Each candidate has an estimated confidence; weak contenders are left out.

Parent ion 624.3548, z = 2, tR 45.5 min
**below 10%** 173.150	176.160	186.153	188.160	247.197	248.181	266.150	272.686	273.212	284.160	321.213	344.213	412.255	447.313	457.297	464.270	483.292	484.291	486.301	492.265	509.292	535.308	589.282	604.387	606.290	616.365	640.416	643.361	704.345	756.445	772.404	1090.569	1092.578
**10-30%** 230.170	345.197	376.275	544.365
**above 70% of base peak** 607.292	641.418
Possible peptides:
1. [+229.1629]-DFDPPAK[+229.1629] (0.99)
Modified residues: a TMT 6/10/11-plex tag on the N-terminus and a TMT 6/10/11-plex tag on K7 | Matched intensity: 83% | Protein: Angiotensin-converting enzyme-related protein (Acer, Q9VLJ6) | Protein positions: 497-503
Marked peaks: [(230.170, "tag ion"), (266.150, "int. PPA"), (321.213, "y4++"), (345.197, "b1"), (376.275, "y1"), (447.313, "y2"), (464.270, "a2"), (492.265, "b2"), (544.365, "y3"), (589.282, "b3-H2O"), (607.292, "b3"), (641.418, "y4"), (704.345, "b4"), (756.445, "y5")]

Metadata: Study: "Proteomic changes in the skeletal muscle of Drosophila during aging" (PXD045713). The sample was prepared from Drosophila melanogaster. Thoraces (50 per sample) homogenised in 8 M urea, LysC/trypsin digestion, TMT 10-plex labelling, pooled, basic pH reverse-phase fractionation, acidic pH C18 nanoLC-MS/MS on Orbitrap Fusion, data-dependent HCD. Digestion: trypsin. Instrument: Orbitrap Fusion, HCD.